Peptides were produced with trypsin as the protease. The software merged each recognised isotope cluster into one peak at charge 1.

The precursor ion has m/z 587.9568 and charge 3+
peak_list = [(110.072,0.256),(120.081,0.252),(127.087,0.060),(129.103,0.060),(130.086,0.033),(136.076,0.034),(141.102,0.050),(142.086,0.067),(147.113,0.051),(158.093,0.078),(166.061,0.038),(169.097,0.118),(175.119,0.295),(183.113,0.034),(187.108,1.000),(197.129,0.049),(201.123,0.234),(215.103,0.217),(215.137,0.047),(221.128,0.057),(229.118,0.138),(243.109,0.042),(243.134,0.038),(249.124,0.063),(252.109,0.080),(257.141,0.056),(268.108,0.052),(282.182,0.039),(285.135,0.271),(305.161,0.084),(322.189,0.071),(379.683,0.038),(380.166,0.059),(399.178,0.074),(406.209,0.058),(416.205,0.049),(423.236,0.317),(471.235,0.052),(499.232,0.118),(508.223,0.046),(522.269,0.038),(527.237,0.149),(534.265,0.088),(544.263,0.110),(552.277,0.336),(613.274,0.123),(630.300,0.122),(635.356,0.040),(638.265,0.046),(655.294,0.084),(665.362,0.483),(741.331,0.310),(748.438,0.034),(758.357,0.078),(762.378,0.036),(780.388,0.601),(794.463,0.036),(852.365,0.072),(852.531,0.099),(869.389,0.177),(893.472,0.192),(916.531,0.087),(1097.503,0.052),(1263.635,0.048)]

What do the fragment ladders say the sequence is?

Neutral mass 1760.849 Da (precursor m/z 587.9568, 3+).

Stepping through the y ions from the C-terminus, beginning from water plus a proton (19.018):
y1 175.119: +156.101 = R
y2 322.189: +147.070 = F
y3 423.236: +101.047 = T
y4 552.277: +129.041 = E
y5 665.362: +113.085 = L/I
y6 780.388: +115.026 = D
y7 893.472: +113.084 = L/I
y 1263.635: +370.163 = a gap, not read here
MH+ - last y ion: 498.22 = a gap, not read here

Series: b; read from: N-terminus; start: a proton (1.007):
b2 215.103: +214.096 = possibly D + V (order not shown)
b4 499.232: +284.129 = possibly F + H (order not shown)
b5 613.274: +114.042 = N
b6 741.331: +128.057 = Q
b7 869.389: +128.058 = Q
b9 1097.503: +228.114 = possibly D + L/I, or E + V (order not shown)

What the steps support is <gap 214.096><gap 284.129>NQQLDLETFR; they leave the rest open. L = Leu or Ile.

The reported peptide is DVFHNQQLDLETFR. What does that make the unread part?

- DV: calculated 214.095, observed 214.096
- FH: calculated 284.127, observed 284.129
Its calculated mass is 1760.848 Da, and the precursor gives 1760.849.

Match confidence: confident
Peak assignments:
- imm. H, 110.072
- imm. F, 120.081
- y_1-17, 158.093
- y_1, 175.119
- a_2, 187.108
- internal-LD-28, 201.123
- b_2, 215.103
- internal-TF-28, 221.128
- internal-LD, 229.118
- internal-NQ, 243.109
- internal-LE, 243.134
- internal-TF, 249.124
- internal-HN, 252.109
- internal-FH-28, 257.141
- internal-FH, 285.135
- y_2-17, 305.161
- y_2, 322.189
- internal-HNQ, 380.166
- internal-FHN, 399.178
- y_3-17, 406.209
- y_3, 423.236
- a_4, 471.235
- b_4, 499.232
- internal-HNQQ, 508.223
- internal-FHNQ, 527.237
- y_4-18, 534.265
- y_4, 552.277
- b_5, 613.274
- y_5, 665.362
- b_6, 741.331
- y_6-18, 762.378
- y_6, 780.388
- b_7-17, 852.365
- b_7, 869.389
- y_7, 893.472
- b_9, 1097.503
- y_10, 1263.635